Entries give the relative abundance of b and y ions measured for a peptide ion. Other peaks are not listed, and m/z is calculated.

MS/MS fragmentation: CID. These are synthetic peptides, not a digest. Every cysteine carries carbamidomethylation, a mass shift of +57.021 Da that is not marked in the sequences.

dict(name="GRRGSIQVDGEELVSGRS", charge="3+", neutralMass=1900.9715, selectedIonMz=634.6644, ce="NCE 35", masses=[309.682,319.172,370.231,378.217,406.204,427.252,485.265,505.273,514.284,578.297,618.357,642.818,699.360,738.370,747.400,748.894,792.410,820.921,844.932,876.442,933.464,1048.491,1147.559], heights=[20,10,30,60,60,30,999,100,20,120,120,60,50,40,90,90,30,30,20,30,470,50,20], assignment=["y6++","y3","b3","b7++","y4","b4","b9++","y5","b5","b11++","y6","b12++","b13++","y14++","y7","b14++","b15++","b16++","y16++","y8","y9","y10","y11"])

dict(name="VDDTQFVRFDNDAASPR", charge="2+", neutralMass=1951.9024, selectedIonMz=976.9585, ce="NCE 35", masses=[359.204,430.241,501.278,616.305,697.844,730.348,762.342,797.860,812.397,845.375,869.911,961.474,992.443,1108.542,1223.569,1337.612,1452.639,1523.676,1594.713,1681.745], heights=[10,10,480,10,10,320,20,20,689,40,999,40,80,10,330,10,430,20,30,30], assignment=["y3","y4","y5","y6","y12++","y7","b13++","b14++","y14++","y8","y15++","b8","y9","b9","b10","b11","b12","b13","b14","b15"])

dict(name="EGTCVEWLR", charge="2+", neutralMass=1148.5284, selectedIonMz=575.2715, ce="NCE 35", masses=[175.119,288.119,431.716,448.150,474.282,482.239,510.750,547.218,603.325,676.261,702.393,862.340,963.472,975.424], heights=[90,300,100,20,559,100,60,170,999,30,290,100,20,40], assignment=["y1","b3","y6++","b4","y3","y7++","y8++","b5","y4","b6","y5","b7","y7","b8"])

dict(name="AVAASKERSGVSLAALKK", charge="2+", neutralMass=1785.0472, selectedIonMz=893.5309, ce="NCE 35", masses=[275.208,313.187,388.292,400.219,459.329,487.306,528.314,530.366,572.309,628.852,629.878,643.450,657.357,664.370,693.925,699.889,730.482,737.441,756.431,772.960,808.478,813.458,820.478,829.551,858.012,886.572,900.490,957.511,973.604,1056.580,1129.705,1143.612,1256.696,1258.748,1327.733,1386.843,1398.770,1473.875,1511.854,1639.949], heights=[40,30,50,20,70,10,50,70,10,50,20,40,80,80,20,230,90,20,380,30,100,90,729,999,40,30,20,40,60,200,140,30,140,60,210,10,270,20,290,20], assignment=["y2","b4","y3","b5","y4","y10++","b6","y5","b12++","b13++","y12++","y6","b7","b14++","y13++","b15++","y7","y14++","b16++","y15++","y16++","b8","b17++","y8","y17++","y9","b9","b10","y10","b11","y11","b12","b13","y12","b14","y13","b15","y14","b16","b17"])

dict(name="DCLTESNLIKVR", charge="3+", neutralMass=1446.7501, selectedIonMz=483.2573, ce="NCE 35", masses=[276.065,389.149,415.266,530.311,586.854], heights=[150,40,40,380,999], assignment=["b2","b3","y7++","y9++","y10++"])

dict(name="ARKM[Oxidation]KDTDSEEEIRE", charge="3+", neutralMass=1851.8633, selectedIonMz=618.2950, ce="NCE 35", masses=[304.162,316.189,373.703,417.246,424.226,481.740,525.256,546.288,554.244,589.777,654.298,675.331,675.805,718.820,749.322,775.362,804.373,891.405,1006.432,1107.480], heights=[59,118,235,588,118,999,294,235,176,470,235,529,176,881,59,59,235,764,118,176], assignment=["y2","b5++","b6++","y3","b7++","b8++","b9++","y4","y9++","b10++","b11++","y5","y11++","b12++","y12++","b13++","y6","y7","y8","y9"])

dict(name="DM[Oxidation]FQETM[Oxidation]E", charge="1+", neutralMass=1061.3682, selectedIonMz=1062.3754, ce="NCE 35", masses=[396.144,410.138,525.186,538.197,653.245,667.239,768.287,800.313,915.322,947.349], heights=[93,70,105,244,279,918,685,616,999,116], assignment=["y3","b3","y4","b4","y5","b5","b6","y6","b7","y7"])

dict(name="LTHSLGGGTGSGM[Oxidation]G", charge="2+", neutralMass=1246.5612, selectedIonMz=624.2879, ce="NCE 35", masses=[223.075,280.096,352.198,367.128,424.150,439.230,513.254,517.222,525.197,552.314,567.746,582.219,586.772,609.336,639.240,666.357,696.262,723.378,809.346,824.426,881.448,896.378,968.480,1025.501,1033.437], heights=[178,285,143,143,464,214,107,71,392,571,428,357,928,535,285,428,999,464,321,856,428,214,856,321,107], assignment=["y2","y3","b3","y4","y5","b4","b12++","y12++","y6","b5","y13++","y7","b13++","b6","y8","b7","y9","b8","y10","b9","b10","y11","b11","b12","y12"])